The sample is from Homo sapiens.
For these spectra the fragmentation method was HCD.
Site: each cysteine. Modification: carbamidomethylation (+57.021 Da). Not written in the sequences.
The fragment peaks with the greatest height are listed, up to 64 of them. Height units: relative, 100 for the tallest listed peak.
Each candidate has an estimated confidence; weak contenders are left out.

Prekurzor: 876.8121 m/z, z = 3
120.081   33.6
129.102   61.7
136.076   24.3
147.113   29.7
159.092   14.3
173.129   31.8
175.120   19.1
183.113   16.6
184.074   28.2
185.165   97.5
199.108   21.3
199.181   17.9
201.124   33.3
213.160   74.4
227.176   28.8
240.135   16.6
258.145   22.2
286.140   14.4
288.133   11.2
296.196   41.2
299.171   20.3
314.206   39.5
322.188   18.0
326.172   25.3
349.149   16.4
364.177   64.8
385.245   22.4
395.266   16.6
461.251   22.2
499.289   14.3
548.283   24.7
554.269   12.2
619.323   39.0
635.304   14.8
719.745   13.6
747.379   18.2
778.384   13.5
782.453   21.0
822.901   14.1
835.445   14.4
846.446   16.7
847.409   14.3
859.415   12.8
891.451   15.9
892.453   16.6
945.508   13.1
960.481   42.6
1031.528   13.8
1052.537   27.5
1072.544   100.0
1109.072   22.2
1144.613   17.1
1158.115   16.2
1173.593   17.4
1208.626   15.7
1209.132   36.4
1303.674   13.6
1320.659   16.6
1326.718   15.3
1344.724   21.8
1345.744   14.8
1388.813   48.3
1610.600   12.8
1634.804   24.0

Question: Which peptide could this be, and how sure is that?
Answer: LVTVLAIHFGKEFTPEVQASWQK
Reliability: 99%
Not ruled out: n/a

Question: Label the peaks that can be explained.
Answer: y9 = 1072.544, a2 = 185.165, b2 = 213.160, y1-H2O = 129.102, b3-H2O = 296.196, b3 = 314.206, y5 = 619.323, y21^2+ 13C = 1209.132, Imm-F = 120.081, int(VT) = 201.124, int(VT-CO) = 173.129, y1 = 147.113, int(PEV) = 326.172, y4 = 548.283, y14 = 1634.804, int(TVLA) = 385.245, y2-NH3 = 258.145, y3 = 461.251, int(TP) = 199.108, int(VQA) = 299.171, y6 = 747.379, int(AIH) = 322.188, y10 = 1173.593, y7 = 846.446, y11 = 1320.659, int(VT-H2O) = 183.113, b4-H2O = 395.266, y20^2+ = 1158.115, y15^2+ = 891.451, y21^2+ = 1208.626, Imm-W = 159.092

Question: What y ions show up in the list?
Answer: y1, y3, y4, y5, y6, y7, y9, y10, y11, y14, y15, y20 and y21.

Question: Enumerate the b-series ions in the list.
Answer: b2 and b3.